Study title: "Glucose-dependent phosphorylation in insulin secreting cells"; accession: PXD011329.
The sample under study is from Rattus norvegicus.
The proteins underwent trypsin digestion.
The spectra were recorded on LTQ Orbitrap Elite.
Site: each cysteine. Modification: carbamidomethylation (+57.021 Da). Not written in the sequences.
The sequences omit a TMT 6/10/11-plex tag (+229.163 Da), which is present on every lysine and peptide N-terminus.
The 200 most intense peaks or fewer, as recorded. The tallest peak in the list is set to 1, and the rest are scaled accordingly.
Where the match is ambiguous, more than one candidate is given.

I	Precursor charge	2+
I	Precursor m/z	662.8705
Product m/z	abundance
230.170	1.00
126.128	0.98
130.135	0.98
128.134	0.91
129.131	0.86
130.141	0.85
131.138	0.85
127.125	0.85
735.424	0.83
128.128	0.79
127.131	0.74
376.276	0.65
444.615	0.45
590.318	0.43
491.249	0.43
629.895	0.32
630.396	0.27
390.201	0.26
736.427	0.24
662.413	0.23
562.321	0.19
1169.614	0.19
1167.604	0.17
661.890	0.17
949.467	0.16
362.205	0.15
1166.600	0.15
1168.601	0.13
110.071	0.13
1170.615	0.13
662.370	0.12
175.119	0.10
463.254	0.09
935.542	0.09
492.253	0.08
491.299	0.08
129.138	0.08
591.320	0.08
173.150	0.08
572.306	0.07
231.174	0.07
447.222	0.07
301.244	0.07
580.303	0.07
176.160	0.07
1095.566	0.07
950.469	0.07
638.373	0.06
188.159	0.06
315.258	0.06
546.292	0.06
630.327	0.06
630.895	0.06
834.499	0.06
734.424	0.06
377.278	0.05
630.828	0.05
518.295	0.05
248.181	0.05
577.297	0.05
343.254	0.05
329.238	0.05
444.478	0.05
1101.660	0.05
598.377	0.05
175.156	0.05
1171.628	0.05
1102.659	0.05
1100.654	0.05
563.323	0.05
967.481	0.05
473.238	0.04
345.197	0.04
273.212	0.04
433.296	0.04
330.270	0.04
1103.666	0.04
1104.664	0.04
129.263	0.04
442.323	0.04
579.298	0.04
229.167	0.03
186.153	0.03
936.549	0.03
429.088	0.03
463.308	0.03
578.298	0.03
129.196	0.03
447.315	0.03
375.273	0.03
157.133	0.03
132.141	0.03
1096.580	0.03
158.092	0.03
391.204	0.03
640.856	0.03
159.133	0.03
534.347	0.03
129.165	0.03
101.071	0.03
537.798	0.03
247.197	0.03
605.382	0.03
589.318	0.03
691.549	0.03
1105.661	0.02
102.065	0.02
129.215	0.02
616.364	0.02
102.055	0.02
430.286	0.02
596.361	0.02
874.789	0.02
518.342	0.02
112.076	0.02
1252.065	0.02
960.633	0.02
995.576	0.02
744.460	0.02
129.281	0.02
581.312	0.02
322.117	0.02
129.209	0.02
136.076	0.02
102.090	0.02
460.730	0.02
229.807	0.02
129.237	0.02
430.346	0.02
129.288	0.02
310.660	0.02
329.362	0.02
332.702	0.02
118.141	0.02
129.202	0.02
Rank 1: CTVPFDK (prob. 99%)
Mods: only the fixed ones; Theoretical neutral mass: 1323.7263 Da; Mass error: +0.1 ppm; Bond coverage: 6 of 6; Neutral mass: 1323.726 Da; Order not shown by the fragments: none
Peak labels:
126.128	reporter
127.125	reporter
127.131	reporter
128.128	reporter
128.134	reporter
129.131	reporter
129.138	reporter
130.135	reporter
130.141	reporter
131.138	reporter
132.141	reporter M+1
230.170	intact tag
231.174	intact tag M+1
362.205	a1
376.276	y1
377.278	y1 M+1
390.201	b1
391.204	b1 M+1
463.254	a2
473.238	b2-H2O
491.249	b2
491.299	y2
492.253	b2 M+1
562.321	a3
563.323	a3 M+1
572.306	b3-H2O
590.318	b3
591.320	b3 M+1
638.373	y3
735.424	y4
736.427	y4 M+1
834.499	y5
935.542	y6
936.549	y6 M+1
949.467	b6
950.469	b6 M+1